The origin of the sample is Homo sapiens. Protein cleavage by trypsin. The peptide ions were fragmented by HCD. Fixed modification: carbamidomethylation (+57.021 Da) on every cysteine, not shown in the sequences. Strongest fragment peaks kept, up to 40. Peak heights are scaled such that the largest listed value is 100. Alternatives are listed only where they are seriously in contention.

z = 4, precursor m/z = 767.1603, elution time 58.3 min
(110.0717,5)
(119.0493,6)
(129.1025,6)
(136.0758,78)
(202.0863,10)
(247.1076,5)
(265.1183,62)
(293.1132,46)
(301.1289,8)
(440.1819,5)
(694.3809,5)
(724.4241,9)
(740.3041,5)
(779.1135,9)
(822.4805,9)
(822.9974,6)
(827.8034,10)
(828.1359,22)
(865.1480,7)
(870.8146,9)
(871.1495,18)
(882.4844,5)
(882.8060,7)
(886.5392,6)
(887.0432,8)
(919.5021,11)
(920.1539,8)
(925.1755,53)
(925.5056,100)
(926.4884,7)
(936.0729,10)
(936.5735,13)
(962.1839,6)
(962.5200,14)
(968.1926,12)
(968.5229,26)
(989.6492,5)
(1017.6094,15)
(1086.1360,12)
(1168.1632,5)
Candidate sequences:
* YEYEFYHYVKEQFHLLKRKFGLK (0.90)
Modified residues: none; Molecular formula: C150H213N35O35; Precursor mass error: +5.1 ppm; Explained intensity: 83%; Cleavages seen: 10 of 22; Source protein: Uronyl 2-sulfotransferase (UST, Q9Y2C2); Location: 343-365; Protein's organism: Homo sapiens; Order taken from the database: F5-Y6, E11-L15, L16-K23
Matched peaks: 110.0717 is imm H, 129.1025 is y1-H2O, 136.0758 is imm Y, 265.1183 is a2, 293.1132 is b2, 301.1289 is YH internal, 440.1819 is YEF internal, 724.4241 is y17(3+), 822.4805 is y13(2+), 827.8034 is y19(3+), 828.1359 is y19(3+)+i, 870.8146 is y20(3+), 871.1495 is y20(3+)+i, 886.5392 is y14(2+), 887.0432 is y14(2+)+i, 925.1755 is y21(3+), 925.5056 is y21(3+)+i, 936.0729 is y15(2+), 936.5735 is y15(2+)+i, 968.1926 is y22(3+), 968.5229 is y22(3+)+i, 989.6492 is y8, 1017.6094 is y16(2+), 1086.1360 is y17(2+)